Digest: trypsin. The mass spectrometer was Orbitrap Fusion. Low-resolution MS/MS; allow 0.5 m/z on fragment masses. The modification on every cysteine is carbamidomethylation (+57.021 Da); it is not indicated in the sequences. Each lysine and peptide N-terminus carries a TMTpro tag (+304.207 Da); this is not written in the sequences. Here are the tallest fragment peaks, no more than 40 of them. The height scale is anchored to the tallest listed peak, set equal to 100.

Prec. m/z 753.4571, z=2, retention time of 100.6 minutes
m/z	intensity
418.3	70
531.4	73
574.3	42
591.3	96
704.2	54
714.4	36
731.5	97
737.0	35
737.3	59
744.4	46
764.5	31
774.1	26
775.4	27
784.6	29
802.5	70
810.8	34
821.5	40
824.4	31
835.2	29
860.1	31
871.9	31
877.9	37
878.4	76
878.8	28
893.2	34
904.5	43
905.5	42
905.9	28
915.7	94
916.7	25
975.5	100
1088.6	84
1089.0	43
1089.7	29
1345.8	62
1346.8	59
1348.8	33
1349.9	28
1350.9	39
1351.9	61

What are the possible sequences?
LIASLIPMTSR (99%)

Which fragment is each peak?
b1 at 418.3, b2 at 531.4, a3 at 574.3, y5 at 591.3, y6 at 704.2, prec-H2O++ at 744.4, b5-H2O at 784.6, b5 at 802.5, y8 at 904.5, b6 at 915.7, b6 M+1 at 916.7, y9 at 975.5, y10 at 1088.6

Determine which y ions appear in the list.
y5, y6, y8, y9 and y10.